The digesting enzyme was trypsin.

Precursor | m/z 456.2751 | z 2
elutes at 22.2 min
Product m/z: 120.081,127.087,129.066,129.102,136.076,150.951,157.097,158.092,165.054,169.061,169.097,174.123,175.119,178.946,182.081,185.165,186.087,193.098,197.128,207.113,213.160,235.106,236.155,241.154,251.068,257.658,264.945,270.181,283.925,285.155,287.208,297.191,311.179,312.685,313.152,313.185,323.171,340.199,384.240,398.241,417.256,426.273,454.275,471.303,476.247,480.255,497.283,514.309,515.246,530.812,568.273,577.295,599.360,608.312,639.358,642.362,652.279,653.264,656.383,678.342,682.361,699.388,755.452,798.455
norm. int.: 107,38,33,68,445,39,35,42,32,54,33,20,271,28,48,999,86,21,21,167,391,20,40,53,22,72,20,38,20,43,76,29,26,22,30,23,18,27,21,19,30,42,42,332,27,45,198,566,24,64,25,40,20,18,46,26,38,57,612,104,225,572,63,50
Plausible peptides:
1. LVGQPAK(+43.01)R 0.90
Modified residues: carbamylation on K7
Molecular formula: C39H70N14O11
Calculated mass: 910.5348 Da
Precursor error: +0.9 ppm
Bond coverage: 6 of 7
From protein: Chaperone DnaK (PTSG_10149, F2UQG0)
Location: 86-93
Protein's organism: Salpingoeca rosetta
Observed mass: 910.536 Da
Fragment annotation: 175.119: y(1) +R, 417.256: y(3) +AK(+43.01), 514.309: y(4) +P, 257.658: y(4)^2, 642.362: y(5) +Q, 699.388: y(6) +G, 798.455: y(7) +V, 213.160: b(2) +LV, 270.181: b(3) +G, 398.241: b(4) +Q, 158.092: y(1)-NH3, 497.283: y(4)-NH3, 682.361: y(6)-NH3, 185.165: a(2), 129.102: internal VG-CO, 157.097: internal VG, 169.097: internal PA, 186.087: internal GQ, 285.155: internal VGQ, 340.199: internal PAK(+43.01)